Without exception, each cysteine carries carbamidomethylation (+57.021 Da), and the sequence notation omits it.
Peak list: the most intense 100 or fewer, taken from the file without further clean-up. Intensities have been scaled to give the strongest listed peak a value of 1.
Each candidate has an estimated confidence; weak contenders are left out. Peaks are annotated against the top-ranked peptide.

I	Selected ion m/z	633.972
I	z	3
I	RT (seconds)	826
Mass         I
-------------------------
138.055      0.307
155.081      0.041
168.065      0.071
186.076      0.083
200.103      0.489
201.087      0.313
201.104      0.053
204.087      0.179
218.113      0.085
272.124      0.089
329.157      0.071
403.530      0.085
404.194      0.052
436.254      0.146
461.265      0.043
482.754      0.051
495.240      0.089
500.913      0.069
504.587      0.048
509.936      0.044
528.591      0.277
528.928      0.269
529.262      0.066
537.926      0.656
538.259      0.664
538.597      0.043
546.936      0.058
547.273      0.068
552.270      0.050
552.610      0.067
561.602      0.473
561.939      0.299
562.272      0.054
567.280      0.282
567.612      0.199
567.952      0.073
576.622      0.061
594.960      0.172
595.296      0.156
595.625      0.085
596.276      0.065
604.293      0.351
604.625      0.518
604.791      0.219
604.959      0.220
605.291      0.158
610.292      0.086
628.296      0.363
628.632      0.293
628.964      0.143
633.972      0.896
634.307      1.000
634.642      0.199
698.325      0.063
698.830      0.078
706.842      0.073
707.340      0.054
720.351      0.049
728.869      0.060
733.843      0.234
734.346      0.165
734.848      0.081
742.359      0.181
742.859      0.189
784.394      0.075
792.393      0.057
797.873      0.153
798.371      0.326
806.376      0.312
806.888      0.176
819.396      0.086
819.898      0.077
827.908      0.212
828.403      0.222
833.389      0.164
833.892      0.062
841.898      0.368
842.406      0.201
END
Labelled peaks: 634.307 is precursor+++ iso1 | 633.972 is precursor+++ | 200.103 is y(2)-H2O | 841.898 is b(15)++ | 628.296 is precursor-NH3+++ | 201.087 is y(2)-NH3 | 806.376 is b(14)++ | 628.632 is precursor-NH3+++ iso1 | 733.843 is b(13)-NH3++ | 842.406 is b(15)++ iso1 | 634.642 is precursor+++ iso2 | 742.859 is b(13)++ iso1 | 742.359 is b(13)++ | 734.346 is b(13)-NH3++ iso1 | 833.389 is b(15)-NH3++ | 797.873 is b(14)-NH3++ | 628.964 is precursor-NH3+++ iso2 | 272.124 is y(3)-NH3 | 218.113 is y(2) | 734.848 is b(13)-NH3++ iso2 | 698.830 is b(12)-NH3++ iso1 | 706.842 is b(12)++ | 329.157 is b(3) | 547.273 is b(9)++ | 596.276 is b(10)-NH3++ | 698.325 is b(12)-NH3++ | 833.892 is b(15)-NH3++ iso1 | 576.622 is y(15)+++ | 707.340 is b(12)++ iso1 | 201.104 is y(2)-H2O iso1 | 404.194 is internal-FGAQ | 482.754 is b(8)++
Candidate peptides:
  GDRPERPREDFGAQAQA, probability 90%
Modified residues: none | Calculated monoisotopic mass: 1898.8983 Da | Explained intensity: 45% | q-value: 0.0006 | Protein's organism: Caulobacter vibrioides | Precursor neutral mass: 1898.894 Da | Order not fixed by the main ion series: G1-D2, P4-R8, D10-G12, Q16-A17

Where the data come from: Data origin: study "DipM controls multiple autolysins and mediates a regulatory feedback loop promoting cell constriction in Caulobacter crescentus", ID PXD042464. The specimen is from Caulobacter vibrioides. Experimental condition: strain: NA1000 derivative; material: cells; extract: anti-FLAG co-immunoprecipitation after formaldehyde crosslinking. Cleavage enzyme: trypsin. Mass spectrometer Q Exactive Plus, fragmentation HCD.